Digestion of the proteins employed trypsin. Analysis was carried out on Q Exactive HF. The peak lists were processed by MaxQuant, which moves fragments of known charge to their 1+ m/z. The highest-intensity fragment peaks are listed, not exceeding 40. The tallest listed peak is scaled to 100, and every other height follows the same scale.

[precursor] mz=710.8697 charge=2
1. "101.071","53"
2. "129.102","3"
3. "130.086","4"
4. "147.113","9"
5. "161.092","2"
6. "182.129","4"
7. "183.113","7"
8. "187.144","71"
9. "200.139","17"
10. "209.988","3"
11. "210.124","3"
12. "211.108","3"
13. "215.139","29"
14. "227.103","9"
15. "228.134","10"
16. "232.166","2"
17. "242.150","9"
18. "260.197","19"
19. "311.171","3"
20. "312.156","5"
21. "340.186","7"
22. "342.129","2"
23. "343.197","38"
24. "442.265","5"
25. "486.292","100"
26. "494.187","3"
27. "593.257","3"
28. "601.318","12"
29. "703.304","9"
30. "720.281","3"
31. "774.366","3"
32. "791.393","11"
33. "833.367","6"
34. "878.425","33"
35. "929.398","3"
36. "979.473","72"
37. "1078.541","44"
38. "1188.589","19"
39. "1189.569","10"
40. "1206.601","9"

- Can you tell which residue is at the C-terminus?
  Lysine (K).

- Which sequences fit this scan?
  1. TLQVTSW(+3.99)DPEIK, 90%

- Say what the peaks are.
  147.113 y1
260.197 y2
486.292 y4
601.318 y5
791.393 y6
878.425 y7
979.473 y8
1078.541 y9
1206.601 y10
215.139 b2
343.197 b3
442.265 b4
129.102 y1-H2O
130.086 y1-NH3
774.366 y6-NH3
1188.589 y10-H2O
1189.569 y10-NH3
187.144 a2
200.139 int QV-CO
227.103 int PE
228.134 int QV
242.150 int LQ
340.186 int PEI
342.129 int DPE
494.187 int TSW(+3.99)D
101.071 imm. Q

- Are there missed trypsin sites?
  None were missed.

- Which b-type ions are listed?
  b2, b3 and b4.

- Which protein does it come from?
  Putative Surface associated S-layer protein (NCAV_0187, A0A2K5AP30), residues 995 to 1006.

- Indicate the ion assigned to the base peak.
  mz=486.292; ion=y4; description=the last 4 residues (PEIK), charge 1+